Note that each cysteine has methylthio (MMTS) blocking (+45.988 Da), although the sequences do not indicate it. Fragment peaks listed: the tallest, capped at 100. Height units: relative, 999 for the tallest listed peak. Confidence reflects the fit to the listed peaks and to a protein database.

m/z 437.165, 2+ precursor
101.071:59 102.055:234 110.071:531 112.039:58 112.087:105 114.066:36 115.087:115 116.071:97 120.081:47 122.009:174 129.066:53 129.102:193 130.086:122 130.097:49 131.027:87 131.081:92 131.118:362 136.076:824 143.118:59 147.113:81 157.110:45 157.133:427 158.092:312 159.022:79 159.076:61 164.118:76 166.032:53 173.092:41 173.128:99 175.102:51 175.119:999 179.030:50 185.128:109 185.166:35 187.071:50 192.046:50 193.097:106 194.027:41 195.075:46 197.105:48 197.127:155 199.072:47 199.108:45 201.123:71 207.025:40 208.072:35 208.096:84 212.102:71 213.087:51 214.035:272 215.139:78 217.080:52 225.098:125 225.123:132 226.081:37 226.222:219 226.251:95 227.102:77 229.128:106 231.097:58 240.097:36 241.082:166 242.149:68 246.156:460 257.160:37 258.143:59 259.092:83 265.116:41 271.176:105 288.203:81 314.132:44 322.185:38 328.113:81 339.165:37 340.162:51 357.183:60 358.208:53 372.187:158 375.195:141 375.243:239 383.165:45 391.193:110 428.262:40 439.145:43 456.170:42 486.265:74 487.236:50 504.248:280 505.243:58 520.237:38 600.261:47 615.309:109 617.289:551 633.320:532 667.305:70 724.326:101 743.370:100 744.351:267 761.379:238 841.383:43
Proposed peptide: CGYEEAR
Confidence: high, 99%
Elemental formula: C34H52N10O13S2 | Matched intensity: 28% | Bonds covered: 5 of 6 | Protein's organism: Homo sapiens | Measured neutral mass: 872.315 Da | Order not shown by the fragments: Y3-E4
Fragment annotation: 175.119 [y1 +R], 246.156 [y2 +A], 375.195 [y3 +E], 667.305 [y5 +YE], 724.326 [y6 +G], 207.025 [b2 +CG], 157.110 [y1-H2O], 158.092 [y1-NH3], 229.128 [y2-NH3], 122.009 [a1], 179.030 [a2], 102.055 [immonium E], 112.087 [immonium R-NH3], 136.076 [immonium Y]

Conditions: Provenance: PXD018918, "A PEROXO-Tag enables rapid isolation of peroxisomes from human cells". The specimen is from Homo sapiens. The digesting enzyme was trypsin. Mass spectrometer: Q Exactive HF-X.